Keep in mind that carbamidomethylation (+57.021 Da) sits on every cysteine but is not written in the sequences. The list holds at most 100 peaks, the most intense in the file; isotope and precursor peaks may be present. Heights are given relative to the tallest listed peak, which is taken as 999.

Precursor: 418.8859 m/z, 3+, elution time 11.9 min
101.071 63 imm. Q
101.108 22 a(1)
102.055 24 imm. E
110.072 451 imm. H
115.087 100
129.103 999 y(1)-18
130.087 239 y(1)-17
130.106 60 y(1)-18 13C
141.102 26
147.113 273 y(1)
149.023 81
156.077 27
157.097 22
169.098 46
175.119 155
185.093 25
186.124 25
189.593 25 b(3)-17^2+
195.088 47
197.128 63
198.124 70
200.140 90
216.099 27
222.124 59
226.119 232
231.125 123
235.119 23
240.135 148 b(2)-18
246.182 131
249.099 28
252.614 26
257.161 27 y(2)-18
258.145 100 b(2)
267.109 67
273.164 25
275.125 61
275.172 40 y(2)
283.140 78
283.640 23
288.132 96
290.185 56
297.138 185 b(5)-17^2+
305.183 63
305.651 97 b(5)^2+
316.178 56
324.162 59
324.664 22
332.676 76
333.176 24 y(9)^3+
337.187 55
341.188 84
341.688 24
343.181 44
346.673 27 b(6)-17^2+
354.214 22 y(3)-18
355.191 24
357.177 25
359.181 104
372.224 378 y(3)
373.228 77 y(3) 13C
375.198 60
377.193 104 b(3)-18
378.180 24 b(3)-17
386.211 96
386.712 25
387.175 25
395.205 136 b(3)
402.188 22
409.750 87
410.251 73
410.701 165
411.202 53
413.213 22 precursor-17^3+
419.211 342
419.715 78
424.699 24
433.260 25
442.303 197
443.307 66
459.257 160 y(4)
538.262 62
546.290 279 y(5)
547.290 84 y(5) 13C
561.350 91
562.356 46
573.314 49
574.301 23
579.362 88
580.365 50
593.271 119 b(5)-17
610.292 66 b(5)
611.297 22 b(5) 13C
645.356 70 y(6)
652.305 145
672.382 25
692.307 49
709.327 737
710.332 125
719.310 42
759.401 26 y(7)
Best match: KEHTNVSSPQK
Certainty: 0.99
Molecular formula: C52H87N17O19; Explained intensity: 45%; Cleavages seen: 9 of 10; Measured neutral mass: 1253.636 Da; Residues whose order the peaks leave open: K1-E2

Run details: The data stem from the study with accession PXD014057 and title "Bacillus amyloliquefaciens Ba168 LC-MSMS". Derived from Bacillus amyloliquefaciens. Sample conditions: strain: Ba168 (CGMCC 6462); material: culture supernatant proteins; medium: inorganic nitrogen medium (glucose, ammonium sulfate); time: 72 h; extract: ammonium sulfate precipitate, tryptic digest. The peptides come from proteins digested with trypsin. MS used: Q Exactive.